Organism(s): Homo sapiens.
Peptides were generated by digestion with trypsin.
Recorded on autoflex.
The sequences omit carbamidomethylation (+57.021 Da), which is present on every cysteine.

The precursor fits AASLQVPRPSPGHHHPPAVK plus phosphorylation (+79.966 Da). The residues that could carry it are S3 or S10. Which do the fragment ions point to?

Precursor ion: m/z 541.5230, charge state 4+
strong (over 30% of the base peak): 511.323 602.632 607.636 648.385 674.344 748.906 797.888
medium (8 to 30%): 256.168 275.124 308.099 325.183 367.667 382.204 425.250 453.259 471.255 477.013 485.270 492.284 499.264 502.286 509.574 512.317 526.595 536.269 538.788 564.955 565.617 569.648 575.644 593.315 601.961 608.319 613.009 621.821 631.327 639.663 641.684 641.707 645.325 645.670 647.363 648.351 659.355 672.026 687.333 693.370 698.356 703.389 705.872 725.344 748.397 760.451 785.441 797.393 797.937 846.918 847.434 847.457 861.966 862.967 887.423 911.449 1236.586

Modified at S10: AASLQVPRPS(ph)PGHHHPPAVK. y15+++ at 564.955, y16+++ at 607.636 and y15++ at 846.918 will fit S10 but will not fit S3.

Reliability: 99%
What each peak is: y5 (511.323); y18+++ (674.344); y16+++ (607.636); y6 (648.385); y15++ (846.918); y15+++ (564.955); y10++ (538.788); y16-H3PO4++ (861.966); y14-H3PO4++ (748.397); y5++ (256.168); y14++ (797.393); b4-H2O (325.183); y15-H3PO4++ (797.937); b5 (471.255); y7 (785.441); internal HH (275.124); y12-H3PO4++ (621.821); y17+++ (645.325)